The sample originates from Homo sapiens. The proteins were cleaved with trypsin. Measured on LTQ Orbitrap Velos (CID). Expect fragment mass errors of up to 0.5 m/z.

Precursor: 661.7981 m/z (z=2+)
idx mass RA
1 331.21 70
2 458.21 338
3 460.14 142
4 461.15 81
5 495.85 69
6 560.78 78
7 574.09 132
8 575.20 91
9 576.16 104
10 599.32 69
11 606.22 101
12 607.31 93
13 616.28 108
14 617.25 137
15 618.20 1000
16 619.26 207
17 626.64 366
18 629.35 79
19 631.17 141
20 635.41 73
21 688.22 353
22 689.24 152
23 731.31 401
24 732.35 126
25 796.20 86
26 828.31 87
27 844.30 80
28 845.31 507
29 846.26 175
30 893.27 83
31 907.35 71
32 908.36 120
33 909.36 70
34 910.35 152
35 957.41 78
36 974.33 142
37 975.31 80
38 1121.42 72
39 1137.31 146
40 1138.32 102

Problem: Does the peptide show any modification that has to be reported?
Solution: Yes, it bears carbamidomethylation on C7, carbamidomethylation on C8 and a heavy SILAC label on R10.

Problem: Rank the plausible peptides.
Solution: QGYENLC[Carbamidomethyl]C[Carbamidomethyl]LR[Label:13C(6)15N(4)] 99%

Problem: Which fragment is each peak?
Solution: 618.20 [y4], 845.31 [y6], 731.31 [y5], 688.22 [b6-NH3], 458.21 [y3], 619.26 [y4 iso1], 846.26 [y6 iso1], 689.24 [b6-NH3 iso1], 1137.31 [y8], 974.33 [y7], 460.14 [b4-H2O], 574.09 [b5-H2O], 732.35 [y5 iso1], 828.31 [y6-NH3], 975.31 [y7 iso1], 957.41 [y7-NH3], 1121.42 [b9-NH3], 331.21 [b3-H2O]

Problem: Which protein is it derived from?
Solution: Protein BUD31 homolog (BUD31, P41223), residues 95 to 104.

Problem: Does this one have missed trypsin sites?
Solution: No missed sites.

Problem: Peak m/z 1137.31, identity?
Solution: What appears at m/z 1137.31 is y8, namely the last 8 residues (YENLCCLR), charge 1+.

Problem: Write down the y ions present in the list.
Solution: y3, y4, y5, y6, y7 and y8.